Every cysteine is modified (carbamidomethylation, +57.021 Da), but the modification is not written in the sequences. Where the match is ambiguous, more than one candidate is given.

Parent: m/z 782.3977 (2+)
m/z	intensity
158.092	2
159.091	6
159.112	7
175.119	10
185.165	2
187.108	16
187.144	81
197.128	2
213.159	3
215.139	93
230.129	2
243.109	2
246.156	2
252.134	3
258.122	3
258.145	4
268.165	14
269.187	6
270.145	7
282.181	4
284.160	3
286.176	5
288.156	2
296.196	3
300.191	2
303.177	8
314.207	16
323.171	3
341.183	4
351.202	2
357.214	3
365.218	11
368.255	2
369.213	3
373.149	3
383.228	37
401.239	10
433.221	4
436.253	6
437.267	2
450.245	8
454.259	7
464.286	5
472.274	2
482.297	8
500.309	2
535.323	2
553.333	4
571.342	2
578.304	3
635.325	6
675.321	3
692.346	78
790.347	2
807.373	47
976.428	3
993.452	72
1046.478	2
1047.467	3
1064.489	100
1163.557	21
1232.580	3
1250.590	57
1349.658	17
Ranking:
- TLVSVAWDGGQFGAR [confident]
Modified residues: none
Calculated mass: 1562.7841 Da
From protein: Outer membrane porin (SPO3430, Q5LMY2)
Taxon: Ruegeria pomeroyi
Residues whose order the peaks leave open: T1-L2
Identified fragments:
158.092	2	y1-17
159.091	6	immonium W
159.112	7	internal VS-28
175.119	10	y1
185.165	2	internal LV-28
187.108	16	internal VS
187.144	81	a2
197.128	2	b2-18
213.159	3	internal LV
215.139	93	b2
230.129	2	internal AW-28
243.109	2	internal GGQ
246.156	2	y2
252.134	3	unknown
258.122	3	internal AW
258.145	4	internal SVA
268.165	14	internal VSV-18
269.187	6	unknown
270.145	7	unknown
282.181	4	internal LVS-18
284.160	3	unknown
286.176	5	internal VSV
288.156	2	unknown
296.196	3	b3-18
300.191	2	internal LVS
303.177	8	y3
314.207	16	b3
323.171	3	unknown
341.183	4	unknown
351.202	2	unknown
357.214	3	internal VSVA
365.218	11	unknown
368.255	2	unknown
369.213	3	unknown
373.149	3	internal AWD
383.228	37	b4-18
401.239	10	b4
433.221	4	y4-17
436.253	6	unknown
437.267	2	unknown
450.245	8	y4
454.259	7	unknown
464.286	5	unknown
472.274	2	unknown
482.297	8	b5-18
500.309	2	b5
535.323	2	unknown
553.333	4	b6-18
571.342	2	b6
578.304	3	y5
635.325	6	y6
675.321	3	unknown
692.346	78	y7
790.347	2	y8-17
807.373	47	y8
976.428	3	y9-17
993.452	72	y9
1046.478	2	y10-18
1047.467	3	y10-17
1064.489	100	y10
1163.557	21	y11
1232.580	3	y12-18
1250.590	57	y12
1349.658	17	y13

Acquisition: The study covers Alteromonas macleodii and Ruegeria pomeroyi DSS-3. Sample details: strain: DSS-3; material: cells; medium: glucose + acetate. Digestion enzyme: trypsin. Run on Orbitrap Fusion.